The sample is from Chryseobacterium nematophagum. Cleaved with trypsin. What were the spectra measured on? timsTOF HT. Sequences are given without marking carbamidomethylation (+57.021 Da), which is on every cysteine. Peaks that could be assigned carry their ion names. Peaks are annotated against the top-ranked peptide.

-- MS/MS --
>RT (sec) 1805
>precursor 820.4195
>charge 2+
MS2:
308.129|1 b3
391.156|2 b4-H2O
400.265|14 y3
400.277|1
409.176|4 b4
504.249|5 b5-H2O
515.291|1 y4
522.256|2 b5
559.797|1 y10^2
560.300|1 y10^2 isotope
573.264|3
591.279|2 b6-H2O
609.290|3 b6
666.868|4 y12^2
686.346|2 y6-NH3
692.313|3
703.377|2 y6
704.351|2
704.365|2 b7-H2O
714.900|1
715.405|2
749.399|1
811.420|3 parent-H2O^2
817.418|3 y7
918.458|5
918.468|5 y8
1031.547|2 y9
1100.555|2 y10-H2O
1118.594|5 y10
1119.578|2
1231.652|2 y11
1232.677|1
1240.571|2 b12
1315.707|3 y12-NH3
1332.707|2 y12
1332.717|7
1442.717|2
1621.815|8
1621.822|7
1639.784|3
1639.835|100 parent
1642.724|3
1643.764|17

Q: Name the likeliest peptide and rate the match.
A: SGYTLSLTNTSDPRK
Posterior probability: 99%

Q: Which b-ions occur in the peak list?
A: b3, b4, b5, b6 and b12.

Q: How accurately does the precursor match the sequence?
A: The mass error is +1.9 ppm, as the calculated m/z is 820.4179.

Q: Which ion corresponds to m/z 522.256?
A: m/z: 522.256 | Ion: b5 | Description: the first 5 residues (SGYTL), charge 1+